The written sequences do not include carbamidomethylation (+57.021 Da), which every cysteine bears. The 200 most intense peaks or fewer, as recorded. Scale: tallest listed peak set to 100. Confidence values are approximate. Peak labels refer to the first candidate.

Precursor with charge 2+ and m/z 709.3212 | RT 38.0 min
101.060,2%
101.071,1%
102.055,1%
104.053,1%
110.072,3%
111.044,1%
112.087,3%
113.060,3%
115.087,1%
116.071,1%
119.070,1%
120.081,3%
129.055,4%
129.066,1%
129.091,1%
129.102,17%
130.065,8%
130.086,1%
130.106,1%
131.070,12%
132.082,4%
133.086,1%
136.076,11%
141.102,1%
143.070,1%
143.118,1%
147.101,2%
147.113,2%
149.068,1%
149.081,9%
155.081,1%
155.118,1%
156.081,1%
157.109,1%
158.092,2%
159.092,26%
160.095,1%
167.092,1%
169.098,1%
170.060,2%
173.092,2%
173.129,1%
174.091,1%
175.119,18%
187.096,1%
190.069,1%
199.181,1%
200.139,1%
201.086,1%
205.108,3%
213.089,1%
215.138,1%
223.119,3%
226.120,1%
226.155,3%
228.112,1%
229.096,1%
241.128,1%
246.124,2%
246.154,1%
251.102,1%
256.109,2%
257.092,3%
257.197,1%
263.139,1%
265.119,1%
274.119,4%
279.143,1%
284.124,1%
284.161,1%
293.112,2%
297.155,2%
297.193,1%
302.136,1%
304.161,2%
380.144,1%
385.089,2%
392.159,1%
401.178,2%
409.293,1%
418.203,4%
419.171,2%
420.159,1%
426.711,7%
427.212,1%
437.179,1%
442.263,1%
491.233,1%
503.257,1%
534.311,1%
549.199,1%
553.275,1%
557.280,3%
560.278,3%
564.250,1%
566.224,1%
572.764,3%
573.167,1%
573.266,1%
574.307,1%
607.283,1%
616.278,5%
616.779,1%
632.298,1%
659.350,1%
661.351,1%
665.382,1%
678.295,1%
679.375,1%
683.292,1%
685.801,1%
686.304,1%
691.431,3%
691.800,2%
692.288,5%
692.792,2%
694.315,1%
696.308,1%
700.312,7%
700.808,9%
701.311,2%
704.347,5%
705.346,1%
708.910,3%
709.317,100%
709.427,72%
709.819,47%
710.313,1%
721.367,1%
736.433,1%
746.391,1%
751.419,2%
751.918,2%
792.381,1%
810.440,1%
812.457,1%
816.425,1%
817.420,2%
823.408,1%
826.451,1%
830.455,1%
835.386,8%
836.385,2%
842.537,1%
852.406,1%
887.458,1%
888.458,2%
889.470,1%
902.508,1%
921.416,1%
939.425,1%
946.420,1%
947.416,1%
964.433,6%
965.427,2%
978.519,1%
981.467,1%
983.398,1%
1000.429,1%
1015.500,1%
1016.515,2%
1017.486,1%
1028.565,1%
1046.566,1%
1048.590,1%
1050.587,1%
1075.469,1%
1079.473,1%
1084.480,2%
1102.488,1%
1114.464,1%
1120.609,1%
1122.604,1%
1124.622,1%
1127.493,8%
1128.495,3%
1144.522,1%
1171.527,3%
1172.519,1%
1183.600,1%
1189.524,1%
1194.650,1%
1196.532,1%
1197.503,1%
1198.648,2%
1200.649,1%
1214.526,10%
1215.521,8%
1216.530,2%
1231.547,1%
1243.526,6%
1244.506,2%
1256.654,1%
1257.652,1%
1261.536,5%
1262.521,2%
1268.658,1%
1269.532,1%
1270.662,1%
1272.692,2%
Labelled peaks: 102.06: imm E, 104.05: imm M, 112.09: imm R-NH3, 120.08: imm F, 136.08: imm Y, 157.11: y1-H2O, 158.09: y1-NH3, 159.09: imm W, 160.10: imm W isotope, 175.12: y1, 246.12: a2, 251.10: int. SY, 256.11: b2-H2O, 265.12: int. YE-CO, 274.12: b2, 293.11: int. YE, 304.16: y2, 380.14: int. SYE, 401.18: y3-NH3, 418.20: y3, 419.17: b3-H2O, 426.71: y6^2+, 427.21: y6^2+ isotope, 437.18: b3, 491.23: y7^2+, 557.28: y4-NH3, 564.25: y8-NH3^2+, 566.22: b4, 572.76: y8^2+, 573.27: y8^2+ isotope, 574.31: y4, 607.28: y9-H2O^2+, 616.28: y9^2+, 616.78: y9^2+ isotope, 700.31: p-H2O^2+, 700.81: p-NH3^2+, 701.31: p-NH3^2+ isotope, 704.35: y5-NH3, 705.35: y5-NH3 isotope, 709.32: p^2+, 709.82: p^2+ isotope, 721.37: y5, 835.39: y6-NH3, 836.39: y6-NH3 isotope, 852.41: y6, 964.43: y7-NH3, 981.47: y7, 983.40: b7-NH3, 1000.43: b7, 1114.46: b8, 1127.49: y8-NH3, 1128.50: y8-NH3 isotope, 1144.52: y8, 1214.53: y9-NH3, 1215.52: a9, 1216.53: a9 isotope, 1231.55: y9, 1243.53: b9
Likeliest peptide: WSYEMFRNER - 0.99
PTMs: none
Elemental formula: C63H88N18O18S
Precursor error: +2.4 ppm
Explained intensity: 54%
Bonds covered: 9 of 9
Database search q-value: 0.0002
Protein: Acetyl-CoA carboxylase 1 (ACACA, Q13085)
Location: 140-149
Stretches of unproven order: none
Probable co-eluting peptide: AETVQAALEEAQR, charge 2, m/z 708.36; its peaks: 201.09: b2, 302.14: b3, 503.26: y4, 632.30: y5, 816.43: y7, 887.46: y8

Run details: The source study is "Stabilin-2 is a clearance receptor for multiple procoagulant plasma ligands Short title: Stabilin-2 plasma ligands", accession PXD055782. This sample is of Homo sapiens origin. Sample details: material: cultured cells incubated with human plasma; treatment: human plasma and biotin (TurboID proximity labeling); extract: streptavidin pull-down of biotinylated proteins. The digest was prepared with trypsin. Spectra were recorded on Q Exactive using HCD fragmentation.